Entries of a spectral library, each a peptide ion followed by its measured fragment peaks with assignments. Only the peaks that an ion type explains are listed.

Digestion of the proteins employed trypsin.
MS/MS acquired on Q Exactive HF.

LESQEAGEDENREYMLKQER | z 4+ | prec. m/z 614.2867
136.075 = 754 Imm-Y
158.092 = 102 y1-NH3
175.119 = 942 y1
215.138 = 999 a2
240.096 = 134 internal EAG-H2O
243.133 = 345 b2
258.107 = 114 internal EAG
304.161 = 126 y2
327.128 = 132 internal ESQ-H2O
345.137 = 179 internal ESQ
432.217 = 178 y3
560.309 = 188 y4
673.393 = 269 y5
748.363 = 161 y11²⁺
804.436 = 107 y6
805.881 = 218 y12²⁺
870.414 = 109 y13²⁺
898.906 = 265 y14²⁺
899.408 = 346 y14²⁺ iso1
934.422 = 430 y15²⁺
998.949 = 223 y16²⁺
ID confidence: 99%